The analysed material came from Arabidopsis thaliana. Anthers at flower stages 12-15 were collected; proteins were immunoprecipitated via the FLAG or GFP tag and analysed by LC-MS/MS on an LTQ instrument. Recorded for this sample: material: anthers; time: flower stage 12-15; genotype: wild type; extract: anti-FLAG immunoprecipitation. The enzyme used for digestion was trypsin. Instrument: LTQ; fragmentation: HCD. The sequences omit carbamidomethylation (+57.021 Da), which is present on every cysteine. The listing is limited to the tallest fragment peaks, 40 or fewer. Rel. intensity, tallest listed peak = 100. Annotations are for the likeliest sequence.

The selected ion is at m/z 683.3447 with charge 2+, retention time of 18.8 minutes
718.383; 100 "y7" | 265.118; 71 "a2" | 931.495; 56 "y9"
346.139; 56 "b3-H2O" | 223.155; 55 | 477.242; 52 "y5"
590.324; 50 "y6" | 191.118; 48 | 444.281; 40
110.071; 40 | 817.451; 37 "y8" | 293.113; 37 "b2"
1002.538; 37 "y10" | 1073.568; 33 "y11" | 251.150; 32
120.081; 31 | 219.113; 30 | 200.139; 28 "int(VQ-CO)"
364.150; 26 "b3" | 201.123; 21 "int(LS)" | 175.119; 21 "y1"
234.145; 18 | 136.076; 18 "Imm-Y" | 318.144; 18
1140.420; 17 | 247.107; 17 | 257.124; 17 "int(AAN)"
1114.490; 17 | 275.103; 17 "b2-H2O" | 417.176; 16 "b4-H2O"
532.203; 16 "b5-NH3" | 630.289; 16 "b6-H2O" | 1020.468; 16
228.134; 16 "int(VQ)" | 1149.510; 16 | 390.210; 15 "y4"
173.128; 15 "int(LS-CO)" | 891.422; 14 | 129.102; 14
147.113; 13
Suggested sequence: EYAANVQLSSGAR (0.99)
Modified residues: none
Monoisotopic mass: 1364.6684 Da
Precursor error: +4.7 ppm
Share of listed intensity explained: 64%
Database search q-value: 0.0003
Protein's organism: Arabidopsis thaliana